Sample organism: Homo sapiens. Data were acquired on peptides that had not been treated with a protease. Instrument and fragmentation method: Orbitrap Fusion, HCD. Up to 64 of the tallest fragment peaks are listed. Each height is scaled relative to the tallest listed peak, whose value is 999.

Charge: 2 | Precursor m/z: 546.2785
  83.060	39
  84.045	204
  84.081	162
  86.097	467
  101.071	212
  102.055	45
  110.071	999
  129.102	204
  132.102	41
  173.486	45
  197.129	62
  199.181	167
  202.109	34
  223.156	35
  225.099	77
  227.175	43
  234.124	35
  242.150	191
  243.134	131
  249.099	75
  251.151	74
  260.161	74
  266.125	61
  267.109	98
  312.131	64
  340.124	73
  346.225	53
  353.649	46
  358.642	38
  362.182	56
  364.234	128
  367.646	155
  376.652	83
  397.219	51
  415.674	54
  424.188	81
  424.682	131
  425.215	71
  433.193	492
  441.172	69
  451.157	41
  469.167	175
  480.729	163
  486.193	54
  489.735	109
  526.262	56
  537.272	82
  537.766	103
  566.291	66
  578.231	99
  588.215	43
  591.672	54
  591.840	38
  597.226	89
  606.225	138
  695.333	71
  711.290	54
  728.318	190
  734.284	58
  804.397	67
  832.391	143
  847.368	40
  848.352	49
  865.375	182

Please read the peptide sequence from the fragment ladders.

Charge 2+ and m/z 546.2785 put the neutral mass of the precursor at 1090.542 Da.

y series, C-terminal residue first, counted from water plus a proton (19.018):
y1 132.102: +113.084 = L/I
y2 260.161: +128.059 = Q
y3 397.219: +137.058 = H
y4 526.262: +129.043 = E
y6 728.318: +202.056 = maybe D + S; order not shown
y7 865.375: +137.057 = H
Delta mass, final y ion to intact peptide (MH+): 226.17 = a mass that would fit L/I + L/I

b ions read from the N-terminal end; the starting point is a proton (1.007):
b2 227.175: +226.168 = a mass that would fit L/I + L/I
b3 364.234: +137.059 = H
b5 566.291: +202.057 = maybe D + S; order not shown
b6 695.333: +129.042 = E
b7 832.391: +137.058 = H
Gap from the last b ion to MH+ - H2O: 241.15 = maybe L/I + Q; order not shown

The steps fix (226.168 Da)H(202.057 Da)EHQL, where a mass stands for residues that they leave open. Leu and Ile weigh the same, so both are written L.

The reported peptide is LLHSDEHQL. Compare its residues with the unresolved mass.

The gap of 226.168 is LL, calculated 226.168.
The gap of 202.057 is SD, calculated 202.059.
Calculated mass 1090.541 Da; observed 1090.542 Da.

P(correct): 99%
Labelled peaks:
m/z 84.045: immonium E-18
m/z 86.097: immonium L/I
m/z 101.071: immonium Q
m/z 102.055: immonium E
m/z 110.071: immonium H
m/z 132.102: y1
m/z 199.181: a2
m/z 223.156: internal-LH-28
m/z 225.099: internal-HS
m/z 227.175: b2
m/z 242.150: y2-18
m/z 243.134: y2-17
m/z 249.099: internal-EH-18
m/z 251.151: internal-LH
m/z 260.161: y2
m/z 266.125: internal-HQ
m/z 267.109: internal-EH
m/z 340.124: internal-HSD
m/z 346.225: b3-18
m/z 364.234: b3
m/z 397.219: y3
m/z 424.188: y7-18^2
m/z 424.682: y7-17^2
m/z 433.193: y7^2
m/z 469.167: internal-HSDE
m/z 480.729: b8^2
m/z 489.735: y8^2
m/z 526.262: y4
m/z 537.272: precursor-18^2
m/z 537.766: precursor-17^2
m/z 566.291: b5
m/z 695.333: b6
m/z 711.290: y6-17
m/z 728.318: y6
m/z 804.397: a7
m/z 832.391: b7
m/z 847.368: y7-18
m/z 848.352: y7-17
m/z 865.375: y7